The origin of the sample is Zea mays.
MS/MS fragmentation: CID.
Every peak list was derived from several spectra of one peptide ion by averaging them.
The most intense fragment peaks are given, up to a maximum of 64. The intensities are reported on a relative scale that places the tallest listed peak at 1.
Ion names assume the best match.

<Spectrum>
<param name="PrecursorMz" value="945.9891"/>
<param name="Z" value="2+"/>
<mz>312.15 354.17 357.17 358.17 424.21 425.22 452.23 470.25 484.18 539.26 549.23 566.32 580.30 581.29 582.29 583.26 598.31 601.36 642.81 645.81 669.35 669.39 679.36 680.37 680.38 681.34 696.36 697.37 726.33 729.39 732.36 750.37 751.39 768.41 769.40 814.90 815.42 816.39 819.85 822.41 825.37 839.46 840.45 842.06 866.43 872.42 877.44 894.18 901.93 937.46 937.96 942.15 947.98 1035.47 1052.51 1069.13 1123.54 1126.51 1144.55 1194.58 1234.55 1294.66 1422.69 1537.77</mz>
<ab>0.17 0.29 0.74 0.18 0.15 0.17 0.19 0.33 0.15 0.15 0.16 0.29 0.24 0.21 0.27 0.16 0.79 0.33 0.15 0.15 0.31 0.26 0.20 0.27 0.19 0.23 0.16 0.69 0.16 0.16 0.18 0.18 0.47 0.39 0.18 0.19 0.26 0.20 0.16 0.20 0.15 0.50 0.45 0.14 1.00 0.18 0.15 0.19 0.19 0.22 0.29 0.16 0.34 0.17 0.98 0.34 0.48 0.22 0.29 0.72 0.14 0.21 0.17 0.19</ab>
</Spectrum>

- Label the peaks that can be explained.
  y3 = 354.17, b3 = 357.17, b4 = 470.25, y5 = 566.32, b5-H2O = 580.30, b5-NH3 = 581.29, b5 = 598.31, a6 = 669.39, b6-H2O = 679.36, y6 = 680.37, b6 = 697.37, y7 = 751.39, b7 = 768.41, y15-H2O++ = 815.42, b8-NH3 = 822.41, b8 = 839.46, b8 isotope = 840.45, y8 = 866.43, precursor-NH3++ = 937.46, precursor-NH3++ isotope = 937.96, y9-NH3 = 1035.47, y9 = 1052.51, y10 = 1123.54, y11 = 1194.58, b14 = 1537.77

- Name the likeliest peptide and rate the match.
    ENLLQVAAWDANLVTPH | 99%

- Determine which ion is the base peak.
  At m/z 866.43: y8, corresponding to the last 8 residues (DANLVTPH), charge 1+.